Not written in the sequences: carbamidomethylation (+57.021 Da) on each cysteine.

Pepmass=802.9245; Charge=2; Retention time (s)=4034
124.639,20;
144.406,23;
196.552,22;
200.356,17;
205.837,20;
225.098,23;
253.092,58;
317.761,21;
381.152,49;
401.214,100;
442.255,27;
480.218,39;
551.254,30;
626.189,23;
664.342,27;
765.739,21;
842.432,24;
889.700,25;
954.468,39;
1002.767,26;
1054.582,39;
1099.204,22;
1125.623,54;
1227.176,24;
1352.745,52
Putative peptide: DHGAVALVVVQDPER, probability 99%
Precursor error: +1.6 ppm; Intensity explained: 60%; Bonds covered: 7 of 14; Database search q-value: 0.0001; From protein: 3-hydroxyanthranilate 3,4-dioxygenase (HAAO, A0A671V7P0); Organism: Sparus aurata
Fragment annotation:
y_3 +PER: 401.214
y_7: 842.432
y_9 +LV: 1054.582
y_10 +A: 1125.623
y_13 +GAV: 1352.745
b_2 +DH: 253.092
b_4 +GA: 381.152
b_5 +V: 480.218
b_6 +A: 551.254
b_7 +L: 664.342
a_2: 225.098

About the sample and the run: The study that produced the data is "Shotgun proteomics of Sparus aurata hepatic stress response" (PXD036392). Organism of origin: Sparus aurata. Conditions of this sample: material: liver; trial: overcrowding; time: 54 days. Digestion was done with trypsin. Mass spectrometer used: Q Exactive.